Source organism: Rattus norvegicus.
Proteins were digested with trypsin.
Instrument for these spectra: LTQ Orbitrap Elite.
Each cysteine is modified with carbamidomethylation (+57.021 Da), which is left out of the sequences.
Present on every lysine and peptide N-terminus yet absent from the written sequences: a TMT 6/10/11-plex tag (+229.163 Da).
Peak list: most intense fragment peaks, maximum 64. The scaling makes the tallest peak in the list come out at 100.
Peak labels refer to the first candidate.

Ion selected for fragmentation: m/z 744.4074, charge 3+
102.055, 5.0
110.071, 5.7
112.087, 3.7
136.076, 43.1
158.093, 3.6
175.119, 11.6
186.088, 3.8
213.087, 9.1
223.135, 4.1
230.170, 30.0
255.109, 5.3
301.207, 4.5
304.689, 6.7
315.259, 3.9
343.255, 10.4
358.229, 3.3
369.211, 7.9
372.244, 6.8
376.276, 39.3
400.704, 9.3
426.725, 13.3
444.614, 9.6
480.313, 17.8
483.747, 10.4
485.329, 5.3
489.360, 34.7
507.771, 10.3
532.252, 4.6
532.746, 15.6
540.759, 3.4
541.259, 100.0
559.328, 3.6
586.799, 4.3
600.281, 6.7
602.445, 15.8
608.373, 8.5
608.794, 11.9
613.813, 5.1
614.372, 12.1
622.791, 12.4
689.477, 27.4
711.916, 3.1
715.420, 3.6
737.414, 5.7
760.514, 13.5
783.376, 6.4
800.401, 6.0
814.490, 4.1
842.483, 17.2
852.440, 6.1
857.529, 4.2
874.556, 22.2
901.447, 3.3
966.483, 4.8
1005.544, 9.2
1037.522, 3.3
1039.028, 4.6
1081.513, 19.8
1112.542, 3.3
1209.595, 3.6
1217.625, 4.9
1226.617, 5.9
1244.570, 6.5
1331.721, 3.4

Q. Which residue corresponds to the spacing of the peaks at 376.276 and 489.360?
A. A residue mass of 113.084, that of leucine or isoleucine (L/I), matches the observed gap of 113.084.

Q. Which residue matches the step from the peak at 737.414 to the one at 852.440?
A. A residue mass of 115.027, that of aspartate (D), matches the observed gap of 115.026.

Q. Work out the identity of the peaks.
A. 102.055 (Imm-E), 110.071 (Imm-H), 136.076 (Imm-Y), 158.093 (internal-NA-CO), 186.088 (internal-NA), 230.170 (tag ion), 304.689 (b3++), 315.259 (a1), 343.255 (b1), 369.211 (b4++), 372.244 (y5-NH3++), 376.276 (y1), 426.725 (b5++), 480.313 (b2), 483.747 (b6++), 489.360 (y2), 532.252 (b7-H2O++), 532.746 (b7-NH3++), 541.259 (b7++), 602.445 (y3), 608.373 (b3), 622.791 (b8++), 689.477 (y4), 737.414 (b4), 760.514 (y5), 852.440 (b5), 857.529 (y6-NH3), 874.556 (y6), 966.483 (b6), 1081.513 (b7), 1244.570 (b8)

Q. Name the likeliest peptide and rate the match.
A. LHQEDNDYINASLIK
Estimated confidence: very high, 99%
Also possible: none